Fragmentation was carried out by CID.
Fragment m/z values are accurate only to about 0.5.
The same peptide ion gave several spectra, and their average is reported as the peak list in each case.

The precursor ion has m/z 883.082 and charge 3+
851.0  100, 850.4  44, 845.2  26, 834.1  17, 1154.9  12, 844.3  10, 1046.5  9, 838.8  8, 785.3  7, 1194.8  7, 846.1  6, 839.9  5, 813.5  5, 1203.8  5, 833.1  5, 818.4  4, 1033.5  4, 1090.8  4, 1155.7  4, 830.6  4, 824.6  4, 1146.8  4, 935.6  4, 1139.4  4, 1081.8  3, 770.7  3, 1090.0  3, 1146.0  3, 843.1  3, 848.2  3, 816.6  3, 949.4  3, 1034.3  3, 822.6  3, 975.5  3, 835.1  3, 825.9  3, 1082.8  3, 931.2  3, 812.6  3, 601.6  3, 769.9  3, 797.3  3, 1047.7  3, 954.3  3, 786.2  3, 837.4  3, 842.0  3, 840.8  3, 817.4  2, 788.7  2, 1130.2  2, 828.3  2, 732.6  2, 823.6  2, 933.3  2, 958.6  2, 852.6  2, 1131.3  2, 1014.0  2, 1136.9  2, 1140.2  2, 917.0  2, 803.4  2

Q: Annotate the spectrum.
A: 975.5: y8+; 844.3: y7-NH3+; 1154.9: y19-H3PO4++; 845.2: b14-H3PO4++; 850.4: parent-H3PO4+++

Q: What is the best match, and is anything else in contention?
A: LKEIYMKEES[Phospho]DLLNENNDKNK
Chance of being right: 95%

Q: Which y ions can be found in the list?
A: y8.

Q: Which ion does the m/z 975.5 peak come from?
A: m/z 975.5 is identified as y8+, representing the last 8 residues (NENNDKNK), charge 1+.